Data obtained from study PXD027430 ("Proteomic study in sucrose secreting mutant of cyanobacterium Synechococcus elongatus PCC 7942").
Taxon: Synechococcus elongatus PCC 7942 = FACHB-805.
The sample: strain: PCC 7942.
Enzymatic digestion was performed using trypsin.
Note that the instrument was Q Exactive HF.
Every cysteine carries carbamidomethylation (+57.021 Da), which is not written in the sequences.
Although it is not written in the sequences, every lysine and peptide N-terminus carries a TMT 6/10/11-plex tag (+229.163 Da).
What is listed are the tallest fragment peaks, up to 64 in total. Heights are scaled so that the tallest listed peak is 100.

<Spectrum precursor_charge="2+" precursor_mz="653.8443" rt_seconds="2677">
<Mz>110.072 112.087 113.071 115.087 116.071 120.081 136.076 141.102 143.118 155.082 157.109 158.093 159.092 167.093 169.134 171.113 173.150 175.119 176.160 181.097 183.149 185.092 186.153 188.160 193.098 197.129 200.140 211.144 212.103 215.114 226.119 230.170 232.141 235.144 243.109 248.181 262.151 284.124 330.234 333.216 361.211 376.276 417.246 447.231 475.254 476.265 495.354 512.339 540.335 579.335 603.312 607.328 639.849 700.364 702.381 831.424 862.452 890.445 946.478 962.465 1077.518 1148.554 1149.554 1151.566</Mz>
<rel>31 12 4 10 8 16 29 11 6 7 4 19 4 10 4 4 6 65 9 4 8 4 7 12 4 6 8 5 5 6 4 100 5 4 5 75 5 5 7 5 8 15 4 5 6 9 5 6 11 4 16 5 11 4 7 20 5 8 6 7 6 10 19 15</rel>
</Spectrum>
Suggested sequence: MNQVEMLGR (99%)
PTMs: only the fixed ones
Theoretical neutral mass: 1305.6736 Da
Intensity explained: 39%
Species: Synechococcus elongatus
Observed mass: 1305.674 Da
Order taken from the database: none
What each peak is:
whole tag 230.170
y1 175.119
b5 831.424
y1-NH3 158.093
b3 603.312
imm. R-NH3 112.087
y4 476.265
b1 361.211
b4 702.381
b6 962.465
y2-NH3 215.114
y8 946.478
b2 475.254
y2 232.141
a1 333.216
y1-H2O 157.109